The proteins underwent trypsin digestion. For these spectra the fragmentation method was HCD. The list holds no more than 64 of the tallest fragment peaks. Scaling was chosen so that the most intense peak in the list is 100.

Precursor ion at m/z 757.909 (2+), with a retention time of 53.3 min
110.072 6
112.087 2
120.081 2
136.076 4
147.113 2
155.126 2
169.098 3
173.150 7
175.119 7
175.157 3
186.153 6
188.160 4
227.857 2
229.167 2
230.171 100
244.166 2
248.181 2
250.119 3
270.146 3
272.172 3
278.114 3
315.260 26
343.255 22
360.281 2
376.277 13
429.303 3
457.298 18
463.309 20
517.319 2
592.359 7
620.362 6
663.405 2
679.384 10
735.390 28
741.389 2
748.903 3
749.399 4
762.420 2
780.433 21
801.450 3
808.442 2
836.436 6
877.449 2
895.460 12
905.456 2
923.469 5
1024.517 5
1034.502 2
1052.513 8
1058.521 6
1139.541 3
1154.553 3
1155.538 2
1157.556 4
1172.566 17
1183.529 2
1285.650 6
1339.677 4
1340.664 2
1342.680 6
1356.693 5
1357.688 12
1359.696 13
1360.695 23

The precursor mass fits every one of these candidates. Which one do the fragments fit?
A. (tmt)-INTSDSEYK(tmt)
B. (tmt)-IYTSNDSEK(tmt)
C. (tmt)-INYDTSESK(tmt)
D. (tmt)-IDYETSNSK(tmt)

C; (tmt)-INYDTSESK(tmt). The b and y ions that match come to 6 for A, 7 for B, 15 for C and 6 for D.

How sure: 99%
Fragment assignments: 376.277 -> y_1 +K(tmt), 463.309 -> y_2 +S, 679.384 -> y_4 +SE, 780.433 -> y_5 +T, 895.460 -> y_6 +D, 1058.521 -> y_7 +Y, 1172.566 -> y_8 +N, 343.255 -> b_1 +(tmt)-I, 457.298 -> b_2 +N, 620.362 -> b_3 +Y, 735.390 -> b_4 +D, 836.436 -> b_5 +T, 923.469 -> b_6 +S, 1052.513 -> b_7 +E, 1139.541 -> b_8 +S, 762.420 -> y_5-18, 877.449 -> y_6-18, 1154.553 -> y_8-18, 1155.538 -> y_8-17, 905.456 -> b_6-18, 1034.502 -> b_7-18, 315.260 -> a_1, 429.303 -> a_2, 808.442 -> a_5, 1024.517 -> a_7, 748.903 -> precursor-18^2, 749.399 -> precursor-17^2, 250.119 -> internal-NY-28, 278.114 -> internal-NY, 136.076 -> imm(Y), 230.171 -> cleaved tag